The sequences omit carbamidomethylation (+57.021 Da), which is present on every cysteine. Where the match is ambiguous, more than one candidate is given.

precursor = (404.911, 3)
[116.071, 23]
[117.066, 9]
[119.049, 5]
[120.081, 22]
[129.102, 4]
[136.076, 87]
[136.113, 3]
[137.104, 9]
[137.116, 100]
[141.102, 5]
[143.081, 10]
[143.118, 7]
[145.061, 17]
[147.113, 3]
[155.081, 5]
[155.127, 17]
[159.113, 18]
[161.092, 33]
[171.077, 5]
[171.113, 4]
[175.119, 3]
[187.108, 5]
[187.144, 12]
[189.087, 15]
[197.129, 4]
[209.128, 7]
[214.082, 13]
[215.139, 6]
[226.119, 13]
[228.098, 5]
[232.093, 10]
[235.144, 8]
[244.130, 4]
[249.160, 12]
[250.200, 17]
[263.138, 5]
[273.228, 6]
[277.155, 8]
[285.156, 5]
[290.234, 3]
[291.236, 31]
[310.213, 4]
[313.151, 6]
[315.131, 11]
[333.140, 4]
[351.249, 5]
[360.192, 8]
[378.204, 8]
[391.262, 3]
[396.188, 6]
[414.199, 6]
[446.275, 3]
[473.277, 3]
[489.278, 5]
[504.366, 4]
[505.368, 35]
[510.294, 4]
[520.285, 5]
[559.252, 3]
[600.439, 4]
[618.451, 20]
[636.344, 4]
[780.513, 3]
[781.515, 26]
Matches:
* TSGSVYITLK[Label:13C(6)15N(2)]K[Label:13C(6)15N(2)] (99%)
Mods: a heavy SILAC label on K10 and a heavy SILAC label on K11
Molecular formula: C42[13C]12H93N9[15N]4O17
Calculated monoisotopic mass: 1211.7096 Da
Intensity explained: 62%
Backbone bonds with an ion: 7 of 10
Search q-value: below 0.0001
Protein: Signal recognition particle 14 kDa protein (SRP14, P37108)
Position in protein: 22-32
Organism: Homo sapiens
Precursor neutral mass: 1211.711 Da
Residues whose order the peaks leave open: T1-S2, G3-S4, T8-L9
Annotated peaks:
137.116: y1-H2O
136.076: imm. Y
505.368: y4
161.092: a2
291.236: y2
781.515: y6
618.451: y5
155.127: y1
189.087: b2
214.082: int SGS-H2O
226.119: int GSV-H2O
315.131: b4-H2O
232.093: int SGS
360.192: int YIT-H2O
378.204: int YIT
414.199: b5-H2O
273.228: y2-H2O
228.098: b3-H2O
171.077: b2-H2O
351.249: int TLK[Label:13C(6)15N(2)]
244.130: int GSV
333.140: b4
600.439: y5-H2O
391.262: y6^2

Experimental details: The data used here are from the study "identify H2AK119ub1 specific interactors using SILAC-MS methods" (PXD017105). Material from Homo sapiens was analysed. SILAC-labelled 293T nuclear extract; pull-down with biotinylated H2A or H2AK119ub1 mononucleosomes on streptavidin beads; light and heavy eluates combined, in-gel digested; nano-LC-MS/MS on Easy nLC 1000 with Q Exactive. Sample conditions: strain: HEK293T; material: nuclear extract pull-down; extract: mononucleosome pull-down, in-gel digest; bait: H2AK119ub1 mononucleosome and unmodified H2A mononucleosome mixed. The digesting enzyme was trypsin. The peptide ions were fragmented by HCD; the mass spectrometer was Q Exactive.